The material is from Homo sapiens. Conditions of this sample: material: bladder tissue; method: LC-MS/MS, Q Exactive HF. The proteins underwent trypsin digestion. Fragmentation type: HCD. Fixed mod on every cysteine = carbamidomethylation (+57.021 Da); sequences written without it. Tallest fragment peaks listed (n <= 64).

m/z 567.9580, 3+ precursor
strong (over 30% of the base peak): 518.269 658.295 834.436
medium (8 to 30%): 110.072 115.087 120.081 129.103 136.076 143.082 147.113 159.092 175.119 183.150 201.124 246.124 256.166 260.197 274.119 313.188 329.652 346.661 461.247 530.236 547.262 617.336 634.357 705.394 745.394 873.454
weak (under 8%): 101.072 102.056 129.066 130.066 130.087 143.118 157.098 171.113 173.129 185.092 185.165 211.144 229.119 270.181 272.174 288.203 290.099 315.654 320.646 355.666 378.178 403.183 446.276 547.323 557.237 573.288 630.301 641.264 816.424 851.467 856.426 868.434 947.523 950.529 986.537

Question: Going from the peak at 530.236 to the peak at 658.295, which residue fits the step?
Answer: The separation is 128.059, consistent with glutamine (Q) at residue mass 128.059.

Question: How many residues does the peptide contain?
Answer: A total of 14 residues.

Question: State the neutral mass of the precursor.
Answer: 1700.852 Da [(m/z − 1.00728) × 3].

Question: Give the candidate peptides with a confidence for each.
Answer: {"(-17.03)-QRFDQPLEASTWLK": 0.99}

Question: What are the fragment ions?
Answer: 101.072 (imm. Q) | 102.056 (imm. E) | 120.081 (imm. F) | 129.103 (y1-H2O) | 130.087 (y1-NH3) | 147.113 (y1) | 159.092 (imm. W) | 183.150 (internal PL-CO) | 211.144 (internal PL) | 260.197 (y2) | 320.646 (b5-H2O++) | 329.652 (b5++) | 378.178 (b6++) | 446.276 (y3) | 530.236 (b4) | 547.262 (internal RFDQ) | 547.323 (y4) | 617.336 (y5-NH3) | 630.301 (a5) | 634.357 (y5) | 641.264 (b5-NH3) | 658.295 (b5) | 705.394 (y6) | 816.424 (y7-H2O) | 834.436 (y7) | 868.434 (b7) | 947.523 (y8)

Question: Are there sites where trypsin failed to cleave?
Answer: 1: after R2.

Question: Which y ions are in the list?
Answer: y1, y2, y3, y4, y5, y6, y7 and y8.

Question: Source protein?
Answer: Small ribosomal subunit protein mS29 (DAP3, P51398), residues 176 to 189.

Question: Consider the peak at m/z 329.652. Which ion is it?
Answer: The ion at m/z 329.652 is b5++, corresponding to the first 5 residues (QRFDQ), charge 2+.